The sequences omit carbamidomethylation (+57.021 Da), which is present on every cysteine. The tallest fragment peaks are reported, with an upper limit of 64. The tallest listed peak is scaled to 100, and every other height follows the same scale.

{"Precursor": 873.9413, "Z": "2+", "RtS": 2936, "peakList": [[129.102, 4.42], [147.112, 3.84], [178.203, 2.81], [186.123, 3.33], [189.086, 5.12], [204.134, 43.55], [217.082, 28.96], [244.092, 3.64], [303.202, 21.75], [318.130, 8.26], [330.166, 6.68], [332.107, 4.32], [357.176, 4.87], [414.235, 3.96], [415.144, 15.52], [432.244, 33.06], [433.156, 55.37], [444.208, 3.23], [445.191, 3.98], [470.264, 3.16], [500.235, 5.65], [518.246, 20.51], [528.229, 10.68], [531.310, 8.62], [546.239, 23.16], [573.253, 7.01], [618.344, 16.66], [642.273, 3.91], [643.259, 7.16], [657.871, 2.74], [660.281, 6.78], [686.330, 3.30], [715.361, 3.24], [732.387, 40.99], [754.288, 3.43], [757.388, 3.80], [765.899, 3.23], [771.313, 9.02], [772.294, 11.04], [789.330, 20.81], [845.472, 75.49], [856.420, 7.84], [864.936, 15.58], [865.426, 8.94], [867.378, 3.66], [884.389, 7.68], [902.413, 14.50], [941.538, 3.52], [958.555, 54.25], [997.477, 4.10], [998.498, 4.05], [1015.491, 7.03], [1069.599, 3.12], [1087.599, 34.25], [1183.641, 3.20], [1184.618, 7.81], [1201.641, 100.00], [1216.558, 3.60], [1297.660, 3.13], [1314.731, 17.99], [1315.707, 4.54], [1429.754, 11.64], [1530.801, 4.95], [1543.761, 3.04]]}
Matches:
  TDTDINEILNSVEVGK: 0.99
Modifications: none; Elemental formula: C73H123N19O30; Calculated mass: 1745.8683 Da; Mass error: -0.2 ppm; Intensity explained: 95%; Bonds covered: 14 of 15; Neutral mass: 1745.868 Da; Residues whose order the peaks leave open: T1-D2
Matched peaks:
1201.641  y11
845.472  y8
433.156  b4
958.555  y9
204.134  y2
732.387  y7
1087.599  y10
432.244  y4
217.082  b2
546.239  b5
303.202  y3
789.330  b7
518.246  a5
1314.731  y12
618.344  y6
864.936  prec-H2O²⁺
415.144  b4-H2O
902.413  b8
1429.754  y13
772.294  b7-NH3
528.229  b5-H2O
771.313  b7-H2O
865.426  prec-NH3²⁺
531.310  y5
318.130  b3
1184.618  y11-NH3
884.389  b8-H2O
643.259  b6-NH3
1015.491  b9
660.281  b6
330.166  int(TDI)
189.086  a2
1530.801  y14
357.176  int(INE)
129.102  y1-H2O
332.107  int(DTD)
997.477  b9-H2O
445.191  int(DTDI)
414.235  y4-H2O
642.273  b6-H2O
147.112  y1
757.388  y14-NH3²⁺
244.092  int(NE)
1216.558  b11
941.538  y9-NH3
186.123  y2-H2O
715.361  y7-NH3
444.208  int(TDIN)
765.899  y14²⁺
1183.641  y11-H2O
470.264  int(INEI)
1069.599  y10-H2O
1543.761  b14
657.871  y12²⁺

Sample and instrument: Conditions of this sample: run type: standard. Fragmentation used: HCD. The peptides are synthetic standards.